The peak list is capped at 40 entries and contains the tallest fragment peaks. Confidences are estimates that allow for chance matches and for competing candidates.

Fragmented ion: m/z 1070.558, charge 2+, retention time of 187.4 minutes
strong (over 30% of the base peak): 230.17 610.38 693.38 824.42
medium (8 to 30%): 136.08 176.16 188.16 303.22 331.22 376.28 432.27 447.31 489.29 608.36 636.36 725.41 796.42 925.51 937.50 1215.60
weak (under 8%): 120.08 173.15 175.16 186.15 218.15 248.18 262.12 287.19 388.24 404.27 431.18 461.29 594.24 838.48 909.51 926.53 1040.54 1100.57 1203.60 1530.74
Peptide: (+229.16)-TTGFGMIYDSLDYAK(+229.16), probability 0.99
Share of listed intensity explained: 86%; Protein: Small ribosomal subunit protein eS24 (Rps24, P62849); Position in protein: 69-83; Order taken from the database: S10-L11
Labelled peaks:
120.08	imm(F)
136.08	imm(Y)
230.17	whole tag
262.12	int. GFG
303.22	a1
331.22	b1
376.28	y1
404.27	a2
431.18	int. DSLD
432.27	b2
447.31	y2
461.29	a3
489.29	b3
608.36	a4
610.38	y3
636.36	b4
693.38	b5
725.41	y4
796.42	a6
824.42	b6
909.51	a7
925.51	y6
937.50	b7
1100.57	b8
1203.60	y8
1215.60	b9
1530.74	b12

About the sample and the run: The sample was sourced from Mus musculus. The study asks how a stem-loop in the 5' UTR of mouse Hoxa9 mRNA recruits ribosomes through rRNA expansion segment ES9S. RNA-protein complexes were pulled down with 4xS1m-aptamer fusion RNAs (Hoxa9 elements P3 and P4 in C3H/10T1/2 cell lysate; Hoxa9 IRES180 and an unrelated viral IRES in E11.5 embryo lysate) against an aptamer-only control, and quantified by TMT 6plex. Conditions of this sample: strain: C3H/10T1/2; material: cell lysate; extract: 4xS1m aptamer RNA pulldown, RNase A eluate. The proteins underwent trypsin digestion. For these measurements the instrument was LTQ Orbitrap Elite and fragmentation was done by HCD.